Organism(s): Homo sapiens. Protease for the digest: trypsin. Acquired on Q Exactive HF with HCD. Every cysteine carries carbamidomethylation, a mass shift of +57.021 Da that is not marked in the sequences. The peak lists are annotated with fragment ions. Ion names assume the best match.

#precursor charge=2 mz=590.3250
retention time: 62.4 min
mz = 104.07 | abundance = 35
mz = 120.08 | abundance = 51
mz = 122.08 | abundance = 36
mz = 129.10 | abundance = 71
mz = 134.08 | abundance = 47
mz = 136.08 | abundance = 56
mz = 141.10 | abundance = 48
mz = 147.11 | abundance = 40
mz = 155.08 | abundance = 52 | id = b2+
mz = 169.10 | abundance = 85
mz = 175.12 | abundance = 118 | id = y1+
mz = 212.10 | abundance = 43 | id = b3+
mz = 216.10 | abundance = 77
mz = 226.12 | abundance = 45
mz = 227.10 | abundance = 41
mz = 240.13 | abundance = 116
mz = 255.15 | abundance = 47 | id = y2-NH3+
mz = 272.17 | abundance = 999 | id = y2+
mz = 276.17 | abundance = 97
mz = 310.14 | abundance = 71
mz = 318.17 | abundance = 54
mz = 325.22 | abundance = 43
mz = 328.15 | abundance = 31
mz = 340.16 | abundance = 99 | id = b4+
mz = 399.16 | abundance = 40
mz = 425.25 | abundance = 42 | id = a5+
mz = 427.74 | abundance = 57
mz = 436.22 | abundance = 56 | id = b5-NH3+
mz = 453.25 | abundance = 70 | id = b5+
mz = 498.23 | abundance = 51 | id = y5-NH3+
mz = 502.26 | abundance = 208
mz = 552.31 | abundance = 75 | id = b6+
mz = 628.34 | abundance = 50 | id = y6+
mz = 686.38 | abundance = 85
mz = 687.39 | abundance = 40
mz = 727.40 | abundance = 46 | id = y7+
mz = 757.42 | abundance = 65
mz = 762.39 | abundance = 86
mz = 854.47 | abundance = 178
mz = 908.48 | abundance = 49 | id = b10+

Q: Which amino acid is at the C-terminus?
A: Arginine, symbol R.

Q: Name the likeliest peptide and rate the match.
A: PGGQLVLAGDPR
Probability correct: 0.99

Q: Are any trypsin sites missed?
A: It has none.